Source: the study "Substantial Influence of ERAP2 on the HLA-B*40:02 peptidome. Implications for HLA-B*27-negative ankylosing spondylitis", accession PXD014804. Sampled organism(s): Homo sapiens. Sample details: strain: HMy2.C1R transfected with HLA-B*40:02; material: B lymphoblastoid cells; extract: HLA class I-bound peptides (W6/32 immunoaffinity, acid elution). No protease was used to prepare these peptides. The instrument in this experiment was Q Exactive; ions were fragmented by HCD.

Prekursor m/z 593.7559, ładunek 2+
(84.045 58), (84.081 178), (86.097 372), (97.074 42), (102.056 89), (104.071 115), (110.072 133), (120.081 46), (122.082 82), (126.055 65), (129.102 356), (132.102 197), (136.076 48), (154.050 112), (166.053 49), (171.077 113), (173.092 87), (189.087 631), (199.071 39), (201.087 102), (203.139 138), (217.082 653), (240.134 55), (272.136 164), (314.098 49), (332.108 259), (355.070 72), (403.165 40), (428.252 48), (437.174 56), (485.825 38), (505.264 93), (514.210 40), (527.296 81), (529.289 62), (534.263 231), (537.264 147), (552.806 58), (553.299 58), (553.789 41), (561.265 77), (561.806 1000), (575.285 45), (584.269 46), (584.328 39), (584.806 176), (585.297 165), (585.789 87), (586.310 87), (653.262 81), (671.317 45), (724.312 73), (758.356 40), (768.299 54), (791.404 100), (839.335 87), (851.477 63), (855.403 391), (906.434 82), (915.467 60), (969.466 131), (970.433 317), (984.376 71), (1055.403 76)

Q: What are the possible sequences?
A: SEDPSHPSM[Oxidation]AL - almost certain

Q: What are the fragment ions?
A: 84.045 [imm E-18]; 86.097 [imm L/I]; 102.056 [imm E]; 110.072 [imm H]; 132.102 [y_1]; 189.087 [a_2]; 199.071 [b_2-18]; 203.139 [y_2]; 217.082 [b_2]; 314.098 [b_3-18]; 332.108 [b_3]; 403.165 [int PSM[Oxidation]A]; 534.263 [y_5]; 653.262 [b_6]; 671.317 [y_6]; 758.356 [y_7]; 791.404 [y_8-64]; 855.403 [y_8]; 906.434 [y_9-64]; 970.433 [y_9]; 984.376 [b_9]; 1055.403 [b_10]